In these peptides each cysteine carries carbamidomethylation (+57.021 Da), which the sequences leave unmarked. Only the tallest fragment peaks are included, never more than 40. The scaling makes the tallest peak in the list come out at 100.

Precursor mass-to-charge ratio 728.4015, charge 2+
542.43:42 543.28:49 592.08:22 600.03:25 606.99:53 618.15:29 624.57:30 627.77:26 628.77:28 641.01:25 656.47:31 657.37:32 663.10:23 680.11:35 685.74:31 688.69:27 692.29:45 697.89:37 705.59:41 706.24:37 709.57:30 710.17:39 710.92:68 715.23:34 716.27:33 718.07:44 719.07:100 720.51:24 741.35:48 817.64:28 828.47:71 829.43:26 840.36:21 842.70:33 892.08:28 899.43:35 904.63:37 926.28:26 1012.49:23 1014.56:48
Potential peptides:
  SWAVLASPLTGPTR (very likely, 90%)
Elemental formula: C66H106N18O19
Theoretical neutral mass: 1454.7882 Da
Matched intensity: 25%
Backbone bonds with an ion: 5 of 13
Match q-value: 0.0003
From protein: C2 domain-containing protein (KP509_30G074700, A0A8T2R678)
Protein's organism: Ceratopteris richardii
Measured neutral mass: 1454.788 Da
Order taken from the database: S1-W2, A3-V4, P8-R14
Annotated peaks: 592.08 (y12 2+), 715.23 (b7), 719.07 (precursor-H2O 2+), 741.35 (y7), 828.47 (y8), 829.43 (y8 isotope), 899.43 (y9), 1012.49 (y10)

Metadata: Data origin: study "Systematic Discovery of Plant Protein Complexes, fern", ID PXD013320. Organism of origin: Ceratopteris richardii. Experimental condition: run type: fraction series; material: frond extract; extract: native extract, size exclusion chromatography. Digestion of the proteins employed trypsin. The instrument used was Orbitrap Fusion. The fragment scans are low resolution (about ±0.5 m/z).